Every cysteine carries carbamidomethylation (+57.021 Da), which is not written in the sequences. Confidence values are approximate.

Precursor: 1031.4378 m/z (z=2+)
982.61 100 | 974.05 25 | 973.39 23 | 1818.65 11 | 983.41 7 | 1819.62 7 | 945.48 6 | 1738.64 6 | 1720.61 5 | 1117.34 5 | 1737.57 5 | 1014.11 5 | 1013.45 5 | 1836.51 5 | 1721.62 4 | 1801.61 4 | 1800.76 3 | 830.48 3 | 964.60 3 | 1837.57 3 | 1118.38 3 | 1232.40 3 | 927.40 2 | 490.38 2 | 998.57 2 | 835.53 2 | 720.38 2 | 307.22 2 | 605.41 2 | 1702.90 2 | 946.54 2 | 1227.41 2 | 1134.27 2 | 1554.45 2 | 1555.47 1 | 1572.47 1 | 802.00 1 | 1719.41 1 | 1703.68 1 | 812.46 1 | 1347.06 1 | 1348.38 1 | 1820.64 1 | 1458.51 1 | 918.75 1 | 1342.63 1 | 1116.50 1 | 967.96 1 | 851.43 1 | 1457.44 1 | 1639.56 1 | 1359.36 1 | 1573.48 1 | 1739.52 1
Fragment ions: nothing assigned
Best hit: no confident match

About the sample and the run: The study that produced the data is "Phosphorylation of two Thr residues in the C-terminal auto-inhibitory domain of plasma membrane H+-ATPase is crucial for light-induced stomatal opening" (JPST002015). Organism: Arabidopsis thaliana. Experimental condition: material: guard cell protoplasts; extract: phosphopeptides (HAMMOC enrichment). The digestion used trypsin. Note that the instrument was LTQ Orbitrap. Fragments were measured at unit resolution, so match them within 0.5 m/z.